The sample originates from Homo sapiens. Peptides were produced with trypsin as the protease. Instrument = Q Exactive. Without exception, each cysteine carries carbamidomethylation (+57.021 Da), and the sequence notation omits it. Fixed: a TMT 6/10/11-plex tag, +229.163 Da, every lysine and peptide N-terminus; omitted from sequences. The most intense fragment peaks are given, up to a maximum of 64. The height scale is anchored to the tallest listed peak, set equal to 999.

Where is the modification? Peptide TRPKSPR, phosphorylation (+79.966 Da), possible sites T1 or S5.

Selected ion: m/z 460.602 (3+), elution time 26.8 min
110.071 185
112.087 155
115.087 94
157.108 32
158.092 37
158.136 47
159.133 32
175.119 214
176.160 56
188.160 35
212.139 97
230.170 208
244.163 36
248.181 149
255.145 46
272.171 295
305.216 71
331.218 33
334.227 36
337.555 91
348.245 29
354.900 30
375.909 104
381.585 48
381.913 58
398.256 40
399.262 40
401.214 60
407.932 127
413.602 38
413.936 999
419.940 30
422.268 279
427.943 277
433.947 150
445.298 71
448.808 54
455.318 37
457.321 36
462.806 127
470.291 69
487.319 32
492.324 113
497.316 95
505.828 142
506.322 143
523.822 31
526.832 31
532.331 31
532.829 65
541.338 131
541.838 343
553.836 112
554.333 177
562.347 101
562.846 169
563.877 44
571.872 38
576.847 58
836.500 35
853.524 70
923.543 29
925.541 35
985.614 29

The modification lies on S5, hence TRPKS[Phospho]PR. S5 fits b2++ at 244.163, b1+ at 331.218 and b2+ at 487.319; the alternative, T1, fails to.

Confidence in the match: 0.98
Peak annotations:
imm(R-NH3): 112.087
y1-H2O+: 157.108
y1-NH3+: 158.092
y1+: 175.119
cleaved tag: 230.170
b2++: 244.163
y2-NH3+: 255.145
y2+: 272.171
b1+: 331.218
y5-H3PO4++: 398.256
precursor-H3PO4+++: 427.943
b4-NH3++: 462.806
b2-NH3+: 470.291
b2+: 487.319
b5-H3PO4++: 505.828